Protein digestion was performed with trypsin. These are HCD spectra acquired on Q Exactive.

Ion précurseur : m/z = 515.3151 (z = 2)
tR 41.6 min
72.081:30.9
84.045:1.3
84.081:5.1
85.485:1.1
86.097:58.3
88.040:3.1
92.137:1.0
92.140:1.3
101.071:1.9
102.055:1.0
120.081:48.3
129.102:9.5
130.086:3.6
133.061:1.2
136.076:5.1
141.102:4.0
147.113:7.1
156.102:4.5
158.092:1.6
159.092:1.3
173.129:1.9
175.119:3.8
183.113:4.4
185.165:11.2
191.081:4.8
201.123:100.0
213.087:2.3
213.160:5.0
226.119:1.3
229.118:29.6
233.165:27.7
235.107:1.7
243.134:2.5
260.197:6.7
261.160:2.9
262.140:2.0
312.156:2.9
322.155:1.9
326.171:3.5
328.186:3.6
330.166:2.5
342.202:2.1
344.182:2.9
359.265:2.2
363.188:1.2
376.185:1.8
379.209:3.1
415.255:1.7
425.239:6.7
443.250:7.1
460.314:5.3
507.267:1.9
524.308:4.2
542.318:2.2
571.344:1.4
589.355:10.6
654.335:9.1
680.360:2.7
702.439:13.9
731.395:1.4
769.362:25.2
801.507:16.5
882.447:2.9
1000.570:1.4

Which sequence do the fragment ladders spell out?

Precursor record: m/z 515.3151 | charge 2+ | neutral mass 1028.616 Da.

Here is the y series, read from the C-terminus and starting from water plus a proton (19.018):
y1 147.113: +128.095 = K
y2 260.197: +113.084 = L/I
y3 359.265: +99.068 = V
y4 460.314: +101.049 = T
y5 589.355: +129.041 = E
y6 702.439: +113.084 = L/I
y7 801.507: +99.068 = V
Between the last y ion and the whole peptide (MH+): 228.12 = a mass that would fit D + L/I, or E + V

The b-ion series, read from the N-terminus, with a start of 1.007 (one proton):
b2 229.118: +228.111 = a mass that would fit D + L/I, or E + V, or M + P
b3 328.186: +99.068 = V

Result: {228.111}VLETVLK, incomplete where a mass is shown. L is written for L/I.

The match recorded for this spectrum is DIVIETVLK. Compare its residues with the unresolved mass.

DI weighs 228.111, for the gap of 228.111.
The peptide's calculated mass is 1028.612 Da.

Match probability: 99%
Annotation:
m/z 201.12: a2
m/z 86.10: imm(L/I)
m/z 72.08: imm(V)
m/z 229.12: b2
m/z 801.51: y7
m/z 702.44: y6
m/z 185.17: internal IV-CO
m/z 589.36: y5
m/z 129.10: y1-H2O
m/z 443.25: internal VIET
m/z 147.11: y1
m/z 260.20: y2
m/z 460.31: y4
m/z 84.08: imm(K-NH3)
m/z 213.16: internal IV
m/z 328.19: b3
m/z 130.09: y1-NH3
m/z 326.17: internal IET-H2O
m/z 88.04: a1
m/z 344.18: internal IET
m/z 312.16: internal ETV-H2O
m/z 330.17: internal ETV
m/z 243.13: internal IE
m/z 359.27: y3
m/z 342.20: internal VIE
m/z 571.34: y5-H2O
m/z 84.05: imm(E-H2O)
m/z 102.06: imm(E)
Likely interfering peptide: FIDFQGFR/2 at m/z 515.26, with y1 175.12, b2 261.16, b3 376.19, y3 379.21, y4 507.27, y5 654.34, y6 769.36, y7 882.45